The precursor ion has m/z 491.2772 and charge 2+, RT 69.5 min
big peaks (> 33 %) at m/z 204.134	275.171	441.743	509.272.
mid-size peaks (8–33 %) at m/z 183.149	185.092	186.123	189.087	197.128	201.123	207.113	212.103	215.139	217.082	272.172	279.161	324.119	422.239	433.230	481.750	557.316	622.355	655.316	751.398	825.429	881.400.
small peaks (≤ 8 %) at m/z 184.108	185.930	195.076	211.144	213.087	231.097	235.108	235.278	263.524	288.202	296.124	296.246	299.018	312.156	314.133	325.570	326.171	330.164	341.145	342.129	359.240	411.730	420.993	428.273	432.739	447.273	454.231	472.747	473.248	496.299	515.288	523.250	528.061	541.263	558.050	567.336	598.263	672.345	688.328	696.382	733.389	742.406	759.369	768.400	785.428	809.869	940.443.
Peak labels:
| m/z | ion |
|---|---|
| 272.172 | y2 |
| 428.273 | y3 |
| 557.316 | y4 |
| 279.161 | y4^2 |
| 672.345 | y5 |
| 785.428 | y6 |
| 441.743 | y7^2 |
| 197.128 | b2 |
| 655.316 | y5-NH3 |
| 768.400 | y6-NH3 |
| 432.739 | y7-H2O^2 |
| 433.230 | y7-NH3^2 |
| 326.171 | int(PID) |
Best hit: VPIDERPR [99%]
Chemical formula: C42H72N14O13
Theoretical neutral mass: 980.5403 Da
Precursor mass error: -0.5 ppm
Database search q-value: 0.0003
Protein match: Citrate synthase (gltA, Q8KBF3)
Species: Chlorobaculum tepidum
Precursor neutral mass: 980.540 Da
Peptide ends: one end was not made by the enzyme

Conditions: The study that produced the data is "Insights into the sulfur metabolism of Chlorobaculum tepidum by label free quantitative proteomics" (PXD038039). Taxon: Chlorobaculum tepidum TLS. Conditions of this sample: material: whole cell lysate; time: 20 hours post incubation. The proteins were cleaved with trypsin. The technique used to fragment the peptides was HCD.